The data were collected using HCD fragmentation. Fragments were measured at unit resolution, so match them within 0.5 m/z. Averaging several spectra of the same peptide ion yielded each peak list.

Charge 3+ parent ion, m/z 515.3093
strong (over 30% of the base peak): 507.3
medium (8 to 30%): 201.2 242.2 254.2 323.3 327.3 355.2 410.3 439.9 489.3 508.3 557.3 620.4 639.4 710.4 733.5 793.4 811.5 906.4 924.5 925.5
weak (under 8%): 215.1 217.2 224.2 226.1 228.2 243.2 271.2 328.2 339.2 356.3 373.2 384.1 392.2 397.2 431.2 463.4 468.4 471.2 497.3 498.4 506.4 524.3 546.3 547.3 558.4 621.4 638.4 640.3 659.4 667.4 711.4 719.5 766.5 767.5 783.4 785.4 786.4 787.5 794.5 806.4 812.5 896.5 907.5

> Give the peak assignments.
* 254.2 = y5++
* 323.3 = y3
* 410.3 = y4
* 489.3 = y5-H2O
* 507.3 = y5
* 508.3 = y5 isotope
* 524.3 = b4
* 620.4 = y6
* 639.4 = b5
* 640.3 = b5 isotope
* 710.4 = b6
* 711.4 = b6 isotope
* 733.5 = y7
* 793.4 = b7-H2O
* 794.5 = b7-H2O isotope
* 811.5 = b7
* 812.5 = b7 isotope
* 924.5 = b8
* 925.5 = b8 isotope

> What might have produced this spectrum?
KL[+6.0201]FEDATLIPSGL[+6.0201]K
Estimated confidence: secure

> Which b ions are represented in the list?
b4, b5, b6, b7 and b8.

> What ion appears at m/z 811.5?
The annotation at m/z 811.5 is b7, which stands for the first 7 residues (KLFEDAT), charge 1+.

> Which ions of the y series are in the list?
y3, y4, y5, y6 and y7.